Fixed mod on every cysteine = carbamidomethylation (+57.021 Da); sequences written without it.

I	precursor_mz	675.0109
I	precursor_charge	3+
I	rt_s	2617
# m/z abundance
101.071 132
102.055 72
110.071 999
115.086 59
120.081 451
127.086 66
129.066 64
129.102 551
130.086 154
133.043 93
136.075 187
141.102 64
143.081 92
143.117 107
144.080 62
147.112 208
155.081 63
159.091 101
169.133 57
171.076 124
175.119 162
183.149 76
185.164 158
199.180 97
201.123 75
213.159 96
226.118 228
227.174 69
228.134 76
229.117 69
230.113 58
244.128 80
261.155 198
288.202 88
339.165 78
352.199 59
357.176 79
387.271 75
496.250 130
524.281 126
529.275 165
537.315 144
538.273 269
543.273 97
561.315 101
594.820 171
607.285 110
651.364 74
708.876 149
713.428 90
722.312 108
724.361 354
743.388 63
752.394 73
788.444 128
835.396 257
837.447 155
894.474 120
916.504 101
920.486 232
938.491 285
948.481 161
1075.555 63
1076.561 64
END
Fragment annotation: 101.071 [imm Q]; 110.071 [imm H]; 129.102 [y1-18]; 130.086 [y1-17]; 133.043 [imm C(cam)]; 147.112 [y1]; 199.180 [internal LI-28]; 201.123 [internal LD-28]; 227.174 [internal LI]; 229.117 [internal LD]; 244.128 [y2-17]; 261.155 [y2]; 352.199 [internal LTH]; 496.250 [b4]; 529.275 [b9-18^2]; 538.273 [b9^2]; 543.273 [y9^2]; 594.820 [b10^2]; 607.285 [y5]; 651.364 [b11^2]; 708.876 [b12^2]; 722.312 [y6]; 724.361 [b6]; 743.388 [b13-18^2]; 752.394 [b13^2]; 835.396 [y7]; 837.447 [b7]; 920.486 [b8-18]; 938.491 [b8]; 948.481 [y8]; 1075.555 [b9]; 1076.561 [b9 iso1]
Peptide matches:
1. (-17.03)-QRLDIDLTHLIDSCVNK: almost certain
Mods: cyclisation to pyroglutamate on the N-terminus; Precursor error: -4.7 ppm; Explained intensity: 62%; Backbone bonds with an ion: 11 of 16; Source protein: Protein diaphanous homolog 2 (DIAPH2, O60879); Protein's organism: Homo sapiens; Order not fixed by the main ion series: Q1-D4, I5-D6, C14-V15

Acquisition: Sample from Homo sapiens. Sample conditions: run type: fraction series; strain: MHCC97H; material: cells; health: hepatocellular carcinoma; method: Q Exactive, data-dependent LC-MS/MS. Fragment ions were generated by HCD.